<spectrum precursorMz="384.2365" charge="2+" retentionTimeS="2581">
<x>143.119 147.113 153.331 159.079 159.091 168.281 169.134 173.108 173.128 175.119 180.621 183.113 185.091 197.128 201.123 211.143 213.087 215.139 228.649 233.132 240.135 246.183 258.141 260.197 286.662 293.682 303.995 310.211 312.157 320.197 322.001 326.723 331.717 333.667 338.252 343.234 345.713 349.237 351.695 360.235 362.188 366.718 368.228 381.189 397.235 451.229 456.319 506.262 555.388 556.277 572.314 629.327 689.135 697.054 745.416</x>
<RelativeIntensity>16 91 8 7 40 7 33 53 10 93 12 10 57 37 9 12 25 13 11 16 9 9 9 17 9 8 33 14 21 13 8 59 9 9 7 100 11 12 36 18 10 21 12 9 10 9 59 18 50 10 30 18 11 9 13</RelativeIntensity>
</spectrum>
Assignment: DPVLPVK
Chance of being right: 0.99
Also possible: none
PTMs: none; Formula: C36H62N8O10; Error: -0.6 ppm; Bond coverage: 6 of 6; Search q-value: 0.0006; Source protein: PDS5 cohesin associated factor A (PDS5A, A0A3Q1MP68); Residues: 1182-1188; Organism: Bos taurus; Order not fixed by the main ion series: none
Assignments: y1+ 147.113, a2+ 185.091, b2+ 213.087, y2+ 246.183, internal-PVL 310.211, b3+ 312.157, y6++ 326.723, y3+ 343.234, y4+ 456.319, y5+ 555.388

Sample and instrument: The sample material stems from Bos taurus. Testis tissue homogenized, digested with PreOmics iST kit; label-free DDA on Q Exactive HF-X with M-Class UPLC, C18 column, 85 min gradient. Sample conditions: material: testes parenchyma. Proteolysis: trypsin. Fragmentation mode: HCD.